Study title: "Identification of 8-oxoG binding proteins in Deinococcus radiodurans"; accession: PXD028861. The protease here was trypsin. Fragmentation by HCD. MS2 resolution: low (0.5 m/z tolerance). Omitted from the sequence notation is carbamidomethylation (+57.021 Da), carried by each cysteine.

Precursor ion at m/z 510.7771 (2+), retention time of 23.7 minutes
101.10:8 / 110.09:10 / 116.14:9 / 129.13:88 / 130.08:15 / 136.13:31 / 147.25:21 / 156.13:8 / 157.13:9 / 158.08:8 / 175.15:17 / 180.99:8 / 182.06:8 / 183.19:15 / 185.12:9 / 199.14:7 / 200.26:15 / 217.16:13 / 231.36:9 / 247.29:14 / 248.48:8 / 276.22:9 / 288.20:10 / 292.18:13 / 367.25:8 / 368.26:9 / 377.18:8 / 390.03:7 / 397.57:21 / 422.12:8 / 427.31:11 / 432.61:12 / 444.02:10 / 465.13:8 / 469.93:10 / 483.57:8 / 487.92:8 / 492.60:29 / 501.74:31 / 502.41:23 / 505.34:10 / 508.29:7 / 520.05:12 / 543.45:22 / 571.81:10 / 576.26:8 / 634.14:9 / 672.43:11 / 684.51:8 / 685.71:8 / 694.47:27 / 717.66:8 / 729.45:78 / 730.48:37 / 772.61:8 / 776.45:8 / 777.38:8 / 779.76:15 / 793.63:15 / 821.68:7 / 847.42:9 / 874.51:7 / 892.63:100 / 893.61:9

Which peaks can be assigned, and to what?
| m/z | ion |
|---|---|
| 175.15 | y1 +R |
| 288.20 | y2 +L |
| 543.45 | y5 +GTP |
| 672.43 | y6 +E |
| 729.45 | y7 +G |
| 892.63 | y8 +Y |
| 292.18 | b2 +KY |
| 157.13 | y1-H2O |
| 368.26 | y3-NH3 |
| 874.51 | y8-H2O |
| 101.10 | a1 |
| 501.74 | prec-H2O²⁺ |
| 136.13 | imm(Y) |
| 730.48 | y7 isotope |
| 893.61 | y8 isotope |

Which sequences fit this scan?
KYGEGTPLR, high

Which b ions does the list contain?
b2.